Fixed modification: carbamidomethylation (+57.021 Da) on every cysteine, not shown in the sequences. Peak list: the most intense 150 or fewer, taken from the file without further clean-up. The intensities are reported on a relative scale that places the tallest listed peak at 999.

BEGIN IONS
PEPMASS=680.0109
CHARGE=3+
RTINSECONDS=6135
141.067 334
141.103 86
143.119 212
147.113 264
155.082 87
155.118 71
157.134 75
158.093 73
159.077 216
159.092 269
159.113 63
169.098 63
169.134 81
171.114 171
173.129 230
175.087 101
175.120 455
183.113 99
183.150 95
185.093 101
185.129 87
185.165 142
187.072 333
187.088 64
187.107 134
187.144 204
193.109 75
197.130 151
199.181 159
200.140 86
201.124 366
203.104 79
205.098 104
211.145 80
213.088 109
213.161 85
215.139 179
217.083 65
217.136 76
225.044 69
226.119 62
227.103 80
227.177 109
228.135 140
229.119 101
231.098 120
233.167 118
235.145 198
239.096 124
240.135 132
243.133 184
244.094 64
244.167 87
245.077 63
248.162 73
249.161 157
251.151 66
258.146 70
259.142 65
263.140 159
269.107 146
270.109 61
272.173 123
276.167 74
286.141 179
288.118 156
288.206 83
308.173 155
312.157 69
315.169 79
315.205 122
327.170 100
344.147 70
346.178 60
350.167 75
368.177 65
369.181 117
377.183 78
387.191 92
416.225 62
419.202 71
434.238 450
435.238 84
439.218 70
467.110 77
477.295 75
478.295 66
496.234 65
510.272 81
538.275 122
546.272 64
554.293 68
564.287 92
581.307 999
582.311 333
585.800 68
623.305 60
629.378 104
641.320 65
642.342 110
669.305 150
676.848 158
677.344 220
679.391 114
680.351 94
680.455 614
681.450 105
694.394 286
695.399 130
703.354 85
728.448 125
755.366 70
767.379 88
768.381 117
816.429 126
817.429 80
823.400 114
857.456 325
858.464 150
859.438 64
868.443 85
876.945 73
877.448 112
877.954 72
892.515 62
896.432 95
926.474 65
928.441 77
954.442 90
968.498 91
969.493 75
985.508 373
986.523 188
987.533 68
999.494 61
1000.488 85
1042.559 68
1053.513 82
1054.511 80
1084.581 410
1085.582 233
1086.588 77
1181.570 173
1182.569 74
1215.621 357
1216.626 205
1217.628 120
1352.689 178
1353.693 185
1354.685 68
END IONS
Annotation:
* 175.120 = y(1)
* 276.167 = y(2)
* 434.238 = y(4)
* 581.307 = y(5)
* 694.394 = y(6)
* 857.456 = y(7)
* 985.508 = y(8)
* 1084.581 = y(9)
* 1215.621 = y(10)
* 1352.689 = y(11)
* 676.848 = y(11)++
* 876.945 = y(15)++
* 926.474 = y(16)++
* 187.072 = b(2)
* 286.141 = b(3)
* 387.191 = b(4)
* 823.400 = b(8)
* 954.442 = b(9)
* 1053.513 = b(10)
* 1181.570 = b(11)
* 158.093 = y(1)-NH3
* 259.142 = y(2)-NH3
* 416.225 = y(4)-H2O
* 564.287 = y(5)-NH3
* 968.498 = y(8)-NH3
* 868.443 = y(15)-NH3++
* 369.181 = b(4)-H2O
* 159.077 = a(2)
* 258.146 = a(3)
* 308.173 = internal GIH
* 368.177 = internal HMV
* 496.234 = internal HMVQ
* 435.238 = y(4) M+1
* 582.311 = y(5) M+1
* 677.344 = y(11)++ M+1
* 695.399 = y(6) M+1
* 858.464 = y(7) M+1
* 877.448 = y(15)++ M+1
* 877.954 = y(15)++ M+2
* 969.493 = y(8)-NH3 M+1
* 1054.511 = b(10) M+1
* 1085.582 = y(9) M+1
* 1086.588 = y(9) M+2
* 1182.569 = b(11) M+1
* 1216.626 = y(10) M+1
* 1217.628 = y(10) M+2
* 1353.693 = y(11) M+1
* 1354.685 = y(11) M+2
Candidates, best first:
#1 ADVTEGIHMVQYIFGTTR | near certain
Modified residues: none; Theoretical neutral mass: 2036.9990 Da; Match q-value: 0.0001; Protein's organism: Kuenenia stuttgartiensis; Measured neutral mass: 2037.011 Da; Residues whose order the peaks leave open: A1-D2, E5-I7, G15-T16

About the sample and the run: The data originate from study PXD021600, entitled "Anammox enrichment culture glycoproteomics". Species listed for the study: Candidatus Kuenenia stuttgartensis and Candidatus Brocadia sapporoensis. Conditions of this sample: material: enrichment culture biomass. Peptides were generated by digestion with trypsin. Spectra were acquired by HCD fragmentation; the instrument was Q Exactive.